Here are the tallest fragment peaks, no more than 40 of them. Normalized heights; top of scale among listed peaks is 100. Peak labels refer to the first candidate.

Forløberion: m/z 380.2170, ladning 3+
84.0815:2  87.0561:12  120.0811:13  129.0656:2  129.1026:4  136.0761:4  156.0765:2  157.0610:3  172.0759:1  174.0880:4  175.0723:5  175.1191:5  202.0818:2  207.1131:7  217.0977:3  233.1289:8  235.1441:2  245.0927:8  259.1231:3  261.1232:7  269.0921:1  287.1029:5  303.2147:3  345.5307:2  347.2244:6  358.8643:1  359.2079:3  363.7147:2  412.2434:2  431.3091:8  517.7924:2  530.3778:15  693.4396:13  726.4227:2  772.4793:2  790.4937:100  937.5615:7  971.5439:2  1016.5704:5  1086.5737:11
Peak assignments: 175.1191 [y1 +R] | 303.2147 [y2 +K] | 431.3091 [y3 +K] | 530.3778 [y4 +V] | 693.4396 [y5 +Y] | 347.2244 [y5²⁺] | 790.4937 [y6 +P] | 937.5615 [y7 +F] | 202.0818 [b2 +NS] | 87.0561 [a1] | 174.0880 [a2] | 233.1289 [internal PY-CO] | 261.1232 [internal PY] | 84.0815 [imm. K-NH3] | 120.0811 [imm. F] | 136.0761 [imm. Y]
Rank 1: NSFPYVKKR
Probability: 0.99
Elemental formula: C53H83N15O13; Monoisotopic mass: 1137.6295 Da; Explained intensity: 73%; Bonds covered: 7 of 8; Precursor neutral mass: 1137.629 Da

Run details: Organism: Homo sapiens. Sample conditions: extract: MHC class I immunoprecipitated peptides. Was there a digestion step? No, the peptides were measured without protease treatment. Instrument of acquisition: orbitrap.